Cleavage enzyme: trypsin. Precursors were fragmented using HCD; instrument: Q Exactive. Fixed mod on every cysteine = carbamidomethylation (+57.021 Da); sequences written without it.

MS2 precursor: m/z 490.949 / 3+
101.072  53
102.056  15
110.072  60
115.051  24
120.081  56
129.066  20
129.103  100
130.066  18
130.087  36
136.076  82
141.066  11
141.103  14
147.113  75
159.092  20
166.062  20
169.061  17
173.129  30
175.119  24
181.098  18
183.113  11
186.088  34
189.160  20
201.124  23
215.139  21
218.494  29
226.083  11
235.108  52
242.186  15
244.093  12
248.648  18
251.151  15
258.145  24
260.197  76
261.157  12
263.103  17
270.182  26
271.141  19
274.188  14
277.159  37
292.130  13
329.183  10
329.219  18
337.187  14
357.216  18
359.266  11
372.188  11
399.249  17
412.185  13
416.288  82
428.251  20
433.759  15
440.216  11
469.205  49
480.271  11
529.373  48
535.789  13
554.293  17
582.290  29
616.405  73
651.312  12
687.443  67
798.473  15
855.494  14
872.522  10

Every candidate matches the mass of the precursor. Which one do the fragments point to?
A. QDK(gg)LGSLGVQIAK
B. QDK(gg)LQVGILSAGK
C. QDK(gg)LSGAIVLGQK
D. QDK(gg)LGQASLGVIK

(D)
b and y ions matched in the spectrum: 4 for A, 3 for B, 5 for C and 9 for D.

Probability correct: 99%
Ion assignments: 101.072 a_1, 129.103 y_1-H2O, 130.087 y_1-NH3, 147.113 y_1, 173.129 internal-SL-CO, 183.113 internal-SL-H2O, 186.088 internal-GQ, 201.124 internal-SL, 226.083 b_2-H2O, 235.108 b_3-NH3 2+, 242.186 y_2-H2O, 244.093 b_2, 258.145 internal-SLG, 260.197 y_2, 270.182 internal-LGV, 329.183 internal-ASLG, 357.216 internal-SLGV, 359.266 y_3, 399.249 y_8-H2O 2+, 416.288 y_4, 428.251 y_9-NH3 2+, 469.205 b_3-NH3, 529.373 y_5, 582.290 b_4-NH3, 616.405 y_6, 687.443 y_7, 798.473 y_8-NH3, 855.494 y_9-NH3, 872.522 y_9